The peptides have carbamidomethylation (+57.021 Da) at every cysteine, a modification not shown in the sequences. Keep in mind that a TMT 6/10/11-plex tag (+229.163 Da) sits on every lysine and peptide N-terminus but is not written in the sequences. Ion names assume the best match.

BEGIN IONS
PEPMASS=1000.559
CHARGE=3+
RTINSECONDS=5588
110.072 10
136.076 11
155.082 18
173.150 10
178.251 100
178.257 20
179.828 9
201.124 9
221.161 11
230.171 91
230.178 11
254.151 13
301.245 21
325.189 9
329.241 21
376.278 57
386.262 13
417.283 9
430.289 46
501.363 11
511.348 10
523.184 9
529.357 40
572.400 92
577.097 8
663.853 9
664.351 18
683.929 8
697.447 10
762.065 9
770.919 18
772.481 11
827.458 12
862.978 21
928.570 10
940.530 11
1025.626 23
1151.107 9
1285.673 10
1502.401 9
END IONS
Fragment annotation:
136.076	imm. Y
155.082	int PG
201.124	int TV
230.171	tag ion
254.151	int PGV
301.245	a_1
325.189	int PGVA
329.241	b_1
376.278	y_1
430.289	b_2
501.363	a_3
511.348	b_3-H2O
529.357	b_3
572.400	y_3
663.853	b_10 2+
697.447	b_5
770.919	b_12 2+
772.481	y_5
827.458	b_13 2+
862.978	b_14 2+
928.570	y_7
940.530	b_7
1025.626	y_8
Best hit: VTVPAQDRDDLTLAYSPGVAEPVK - 99%
Calculated monoisotopic mass: 2998.6381 Da
Share of listed intensity explained: 68%
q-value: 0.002
From protein: Malate dehydrogenase (Oxaloacetate-decarboxylating) (NADP(+)) (Dhaf_3085, B8G047)
Taxon: Desulfitobacterium hafniense
Residues whose order the peaks leave open: P4-A5, Q6-D7, R8-D10, L11-T12, Y15-S16, G18-V19, A20-E21, P22-V23

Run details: Sample: Desulfitobacterium hafniense DCB-2. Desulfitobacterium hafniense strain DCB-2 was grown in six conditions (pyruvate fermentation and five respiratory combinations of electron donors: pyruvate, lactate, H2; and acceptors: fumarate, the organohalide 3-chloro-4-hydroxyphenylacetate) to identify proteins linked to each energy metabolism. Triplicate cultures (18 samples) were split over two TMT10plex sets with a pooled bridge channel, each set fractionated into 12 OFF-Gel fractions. Recorded for this sample: strain: DCB-2; material: cells; extract: OFF-Gel peptide fraction; fraction: 02. The enzyme used for digestion was trypsin. Tandem mass spectra were obtained on Orbitrap Fusion Lumos by means of HCD fragmentation.